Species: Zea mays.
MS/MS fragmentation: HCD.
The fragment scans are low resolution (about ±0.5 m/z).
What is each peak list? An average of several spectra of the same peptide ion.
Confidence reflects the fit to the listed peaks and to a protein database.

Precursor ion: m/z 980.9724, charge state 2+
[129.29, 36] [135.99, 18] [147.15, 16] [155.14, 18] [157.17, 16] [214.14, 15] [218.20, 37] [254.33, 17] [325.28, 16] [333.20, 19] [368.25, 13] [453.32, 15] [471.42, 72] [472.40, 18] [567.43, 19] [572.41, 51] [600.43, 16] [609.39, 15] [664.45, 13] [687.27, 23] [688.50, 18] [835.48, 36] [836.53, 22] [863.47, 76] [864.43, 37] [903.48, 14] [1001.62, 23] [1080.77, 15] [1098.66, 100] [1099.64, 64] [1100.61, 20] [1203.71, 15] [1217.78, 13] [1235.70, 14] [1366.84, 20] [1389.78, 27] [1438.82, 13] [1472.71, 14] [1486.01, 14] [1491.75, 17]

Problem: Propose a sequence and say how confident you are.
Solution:
  GVGFYAMHPGWADTPGVAK, probability 99%

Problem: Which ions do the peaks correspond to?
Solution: 147.15 (y1+), 218.20 (y2+), 471.42 (y5+), 572.41 (y6+), 1001.62 (y10+), 1098.66 (y11+), 1235.70 (y12+), 1366.84 (y13+), 157.17 (b2+), 214.14 (b3+), 863.47 (b8+), 1203.71 (b11+), 1389.78 (b13+), 453.32 (y5-H2O+), 1217.78 (y12-H2O+), 609.39 (y12-H2O++), 1472.71 (b14-H2O+), 333.20 (a4+), 567.43 (a6+), 835.48 (a8+), 129.29 (a2+ or y1-H2O+), 472.40 (y5+ isotope), 864.43 (b8+ isotope), 1099.64 (y11+ isotope)

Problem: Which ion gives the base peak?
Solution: The ion at m/z 1098.66 is y11+, corresponding to the last 11 residues (PGWADTPGVAK), charge 1+.

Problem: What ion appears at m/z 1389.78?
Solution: The peak at m/z 1389.78 is the ion b13+, which here means the first 13 residues (GVGFYAMHPGWAD), charge 1+.

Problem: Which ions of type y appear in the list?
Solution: y1, y2, y5, y6, y10, y11, y12 and y13.